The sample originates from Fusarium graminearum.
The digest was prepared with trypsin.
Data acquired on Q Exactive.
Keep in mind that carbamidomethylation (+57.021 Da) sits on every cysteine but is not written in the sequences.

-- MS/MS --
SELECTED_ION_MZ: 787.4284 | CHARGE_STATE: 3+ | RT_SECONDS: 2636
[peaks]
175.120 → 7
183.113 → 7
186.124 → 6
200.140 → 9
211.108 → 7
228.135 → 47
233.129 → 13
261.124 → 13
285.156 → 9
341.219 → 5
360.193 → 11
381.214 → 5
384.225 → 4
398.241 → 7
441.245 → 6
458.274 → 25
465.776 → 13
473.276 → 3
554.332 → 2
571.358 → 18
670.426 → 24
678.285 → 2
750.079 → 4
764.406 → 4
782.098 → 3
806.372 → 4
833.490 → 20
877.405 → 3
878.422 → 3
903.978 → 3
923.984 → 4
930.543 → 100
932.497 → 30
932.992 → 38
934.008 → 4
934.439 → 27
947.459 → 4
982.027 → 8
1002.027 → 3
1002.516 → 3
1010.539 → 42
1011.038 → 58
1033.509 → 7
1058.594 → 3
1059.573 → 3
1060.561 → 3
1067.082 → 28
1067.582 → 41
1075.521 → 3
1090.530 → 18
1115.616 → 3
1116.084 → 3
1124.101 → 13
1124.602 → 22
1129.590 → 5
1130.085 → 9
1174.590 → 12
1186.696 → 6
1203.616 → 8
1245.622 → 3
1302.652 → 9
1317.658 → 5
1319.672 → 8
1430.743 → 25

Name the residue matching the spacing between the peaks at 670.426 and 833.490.
Taking the difference yields 163.064, in agreement with tyrosine (Y), residue mass 163.063.

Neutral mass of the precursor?
Mass (neutral) 2359.263 Da, computed as (m/z − 1.00728) × 3.

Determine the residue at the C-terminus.
The residue is arginine (R).

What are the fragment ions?
y1 +R 175.12, y4 +PSV 458.27, y5 +L 571.36, y6 +V 670.43, y7 +Y 833.49, y8 +P 930.54, y8++ 465.78, y11 +AGK 1186.70, y16++ 903.98, y17++ +G 932.50, y18++ +V 982.03, y19++ +G 1010.54, y20++ +L 1067.08, y21++ +N 1124.10, b2 +IN 228.14, b3 +L 341.22, b4 +G 398.24, b6 +VG 554.33, b11 1174.59, b12 +A 1245.62, b13 +G 1302.65, b14 +K 1430.74, b15++ +P 764.41, y4-NH3 441.25, y17-NH3++ 923.98, y19-NH3++ 1002.03, b2-NH3 211.11, b4-NH3 381.21, a2 200.14, GK internal 186.12, PY-CO internal 233.13, PY internal 261.12, NLG internal 285.16, PYV internal 360.19, NLGV internal 384.23, PYVL internal 473.28, y17++ iso1 932.99, y19++ iso1 1011.04, y20++ iso1 1067.58, y21++ iso1 1124.60

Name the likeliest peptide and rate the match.
INLGVGAYRDDAGKPYVLPSVR
Posterior probability: 99%
Alternatives: -

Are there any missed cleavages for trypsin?
1 altogether: after R9.

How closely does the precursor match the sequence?
With a calculated m/z of 787.4289, the error comes to -0.6 ppm.

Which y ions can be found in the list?
y1, y4, y5, y6, y7, y8, y11, y16, y17, y18, y19, y20 and y21.